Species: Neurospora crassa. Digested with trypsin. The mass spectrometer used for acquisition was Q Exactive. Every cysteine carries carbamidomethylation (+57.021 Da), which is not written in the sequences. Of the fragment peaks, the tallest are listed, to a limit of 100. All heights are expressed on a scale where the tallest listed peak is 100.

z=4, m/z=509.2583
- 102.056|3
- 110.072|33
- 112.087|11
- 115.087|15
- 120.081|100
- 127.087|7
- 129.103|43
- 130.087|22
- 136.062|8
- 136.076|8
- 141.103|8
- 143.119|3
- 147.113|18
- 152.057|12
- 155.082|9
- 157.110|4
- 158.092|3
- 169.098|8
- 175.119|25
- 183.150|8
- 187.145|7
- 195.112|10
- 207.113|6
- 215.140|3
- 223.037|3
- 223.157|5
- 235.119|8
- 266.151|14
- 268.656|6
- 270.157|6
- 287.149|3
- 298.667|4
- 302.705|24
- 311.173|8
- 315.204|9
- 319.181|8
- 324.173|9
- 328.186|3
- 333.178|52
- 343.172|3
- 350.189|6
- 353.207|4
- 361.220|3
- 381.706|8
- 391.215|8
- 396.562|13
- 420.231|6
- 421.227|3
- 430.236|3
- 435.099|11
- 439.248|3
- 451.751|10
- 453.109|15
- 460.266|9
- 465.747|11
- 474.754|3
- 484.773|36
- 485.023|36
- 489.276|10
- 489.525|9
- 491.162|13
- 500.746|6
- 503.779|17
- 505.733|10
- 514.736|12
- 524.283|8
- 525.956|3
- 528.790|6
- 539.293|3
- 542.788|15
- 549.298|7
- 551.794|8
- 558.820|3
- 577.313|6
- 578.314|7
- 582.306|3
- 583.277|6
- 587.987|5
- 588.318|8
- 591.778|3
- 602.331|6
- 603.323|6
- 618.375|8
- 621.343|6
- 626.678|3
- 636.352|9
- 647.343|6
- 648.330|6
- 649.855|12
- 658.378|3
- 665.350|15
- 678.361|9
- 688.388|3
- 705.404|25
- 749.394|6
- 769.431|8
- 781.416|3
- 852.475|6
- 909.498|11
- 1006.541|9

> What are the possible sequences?
EGRPRS[Phospho]PPAPGFSFRPAK
Posterior probability: 99%

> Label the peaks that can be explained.
- 102.056: a1
- 112.087: imm(R-NH3)
- 120.081: imm(F)
- 129.103: y1-H2O
- 130.087: y1-NH3
- 147.113: y1
- 266.151: int. PPA
- 298.667: b5^2+
- 315.204: y3
- 333.178: b6-H3PO4^2+
- 343.172: b3
- 353.207: y6^2+
- 381.706: b7-H3PO4^2+
- 430.236: b8-H3PO4^2+
- 465.747: b9-H3PO4^2+
- 503.779: y9^2+
- 505.733: b9-H2O^2+
- 514.736: b9^2+
- 539.293: y10^2+
- 542.788: b11-H3PO4^2+
- 578.314: b5-H2O
- 591.778: b11^2+
- 618.375: y5
- 636.352: y12^2+
- 665.350: b6-H3PO4
- 688.388: y6-NH3
- 705.404: y6
- 852.475: y7
- 909.498: y8
- 1006.541: y9